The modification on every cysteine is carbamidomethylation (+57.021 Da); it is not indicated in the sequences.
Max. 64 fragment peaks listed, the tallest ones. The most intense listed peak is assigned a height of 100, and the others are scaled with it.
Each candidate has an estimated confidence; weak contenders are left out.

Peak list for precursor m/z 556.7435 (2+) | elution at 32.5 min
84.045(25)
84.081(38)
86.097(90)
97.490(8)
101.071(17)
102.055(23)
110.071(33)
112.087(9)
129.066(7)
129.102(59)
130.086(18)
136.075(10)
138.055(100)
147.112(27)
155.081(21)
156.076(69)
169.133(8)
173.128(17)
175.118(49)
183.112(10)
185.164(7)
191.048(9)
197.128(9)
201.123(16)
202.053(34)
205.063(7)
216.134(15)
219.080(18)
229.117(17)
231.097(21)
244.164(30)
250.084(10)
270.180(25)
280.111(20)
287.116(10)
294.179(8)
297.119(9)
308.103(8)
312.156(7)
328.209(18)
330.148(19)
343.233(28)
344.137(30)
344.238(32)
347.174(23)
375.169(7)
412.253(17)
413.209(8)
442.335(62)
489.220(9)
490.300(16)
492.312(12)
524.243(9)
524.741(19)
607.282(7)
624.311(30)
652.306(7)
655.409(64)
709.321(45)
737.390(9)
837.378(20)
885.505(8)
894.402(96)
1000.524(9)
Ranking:
1) AM(ox)GGAGGASFDR [firm]
Modified residues: oxidation on M2
Calculated monoisotopic mass: 1111.4717 Da
Error: +0.7 ppm
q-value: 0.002
Species: Mus musculus
Peptide ends: one end was not made by the enzyme
Ions assigned: 112.087 = immonium R-NH3 | 155.081 = b2-CH4SO | 175.118 = y1 | 219.080 = b2 | 524.243 = y4 | 524.741 = p-CH4SO²⁺ | 652.306 = y6 | 709.321 = y7 | 837.378 = y9 | 894.402 = y10

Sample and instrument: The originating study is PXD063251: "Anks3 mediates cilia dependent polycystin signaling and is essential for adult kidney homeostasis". Organism(s): Mus musculus. Conditions of this sample: strain: Pkd1 flox/flox; Pax8rtTA; TetOCre; material: primary kidney cell culture; extract: anti-Anks3 immunoprecipitate, 75 kDa gel band. Proteins were proteolysed with trypsin. Data acquired on Q Exactive Plus.